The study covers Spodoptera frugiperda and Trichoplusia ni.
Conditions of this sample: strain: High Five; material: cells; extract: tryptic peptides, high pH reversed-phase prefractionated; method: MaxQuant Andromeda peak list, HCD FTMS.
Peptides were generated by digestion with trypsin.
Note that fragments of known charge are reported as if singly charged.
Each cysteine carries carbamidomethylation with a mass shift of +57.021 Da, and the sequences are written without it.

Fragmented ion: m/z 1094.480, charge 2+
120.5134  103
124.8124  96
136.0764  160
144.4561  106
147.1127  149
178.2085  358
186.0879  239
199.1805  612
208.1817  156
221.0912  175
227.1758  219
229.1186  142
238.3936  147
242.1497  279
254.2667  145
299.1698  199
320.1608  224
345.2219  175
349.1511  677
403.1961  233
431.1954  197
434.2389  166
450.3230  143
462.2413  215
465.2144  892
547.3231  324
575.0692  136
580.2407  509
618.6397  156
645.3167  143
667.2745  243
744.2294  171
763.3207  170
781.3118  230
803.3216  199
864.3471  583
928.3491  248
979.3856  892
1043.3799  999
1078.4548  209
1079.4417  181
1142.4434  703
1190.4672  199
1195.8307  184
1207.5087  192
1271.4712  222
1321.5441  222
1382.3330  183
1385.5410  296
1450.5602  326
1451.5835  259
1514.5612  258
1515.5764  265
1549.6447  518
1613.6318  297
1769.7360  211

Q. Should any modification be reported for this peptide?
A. Yes: oxidation on M12.

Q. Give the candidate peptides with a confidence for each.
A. LLQGYVENEVDM(ox)NSDGTCK
Match confidence: 0.99

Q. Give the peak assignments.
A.
Y immonium	136.0764
y1	147.1127
a2	199.1805
b2	227.1758
internal LQG	299.1698
internal GYV	320.1608
internal QGY	349.1511
y4	465.2144
y5	580.2407
y6	667.2745
y7	781.3118
y8-CH4SO	864.3471
y8	928.3491
y9	1043.3799
y10	1142.4434
y11	1271.4712
y12	1385.5410
y13	1514.5612
y13 isotope	1515.5764
y14-CH4SO	1549.6447
y14	1613.6318
y16-CH4SO	1769.7360

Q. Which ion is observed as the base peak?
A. The peak at m/z 1043.3799 belongs to y9, i.e. the last 9 residues (DMNSDGTCK), charge 1+.